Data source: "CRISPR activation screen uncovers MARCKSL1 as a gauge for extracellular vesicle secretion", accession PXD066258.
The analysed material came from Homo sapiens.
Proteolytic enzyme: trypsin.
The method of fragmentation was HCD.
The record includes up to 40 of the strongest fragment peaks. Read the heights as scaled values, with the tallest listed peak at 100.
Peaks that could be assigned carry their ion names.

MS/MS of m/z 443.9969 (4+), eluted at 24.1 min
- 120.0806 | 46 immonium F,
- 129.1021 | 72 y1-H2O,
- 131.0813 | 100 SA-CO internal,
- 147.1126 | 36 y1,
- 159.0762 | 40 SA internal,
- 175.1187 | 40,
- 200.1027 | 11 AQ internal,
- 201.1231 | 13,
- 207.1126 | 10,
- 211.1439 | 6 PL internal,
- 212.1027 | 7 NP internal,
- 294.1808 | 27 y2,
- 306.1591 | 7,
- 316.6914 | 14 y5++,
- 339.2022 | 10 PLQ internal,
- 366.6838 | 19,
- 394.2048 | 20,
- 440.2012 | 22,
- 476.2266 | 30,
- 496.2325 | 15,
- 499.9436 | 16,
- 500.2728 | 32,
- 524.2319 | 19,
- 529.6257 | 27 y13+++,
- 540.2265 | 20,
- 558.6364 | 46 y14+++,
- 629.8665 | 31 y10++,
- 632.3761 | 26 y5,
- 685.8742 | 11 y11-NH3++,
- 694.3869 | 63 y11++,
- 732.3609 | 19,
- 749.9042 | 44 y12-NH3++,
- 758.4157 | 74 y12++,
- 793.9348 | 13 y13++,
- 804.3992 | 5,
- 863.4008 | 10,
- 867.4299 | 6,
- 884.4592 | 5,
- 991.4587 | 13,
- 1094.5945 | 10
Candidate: VSAQEVRKENPLQFK - very strong, 99%
PTMs: none
Molecular formula: C78H129N23O24
Calculated mass: 1771.9581 Da
Mass error: +0.2 ppm
Protein's organism: Homo sapiens
Residues the ladder does not order: V6-N10, P11-Q13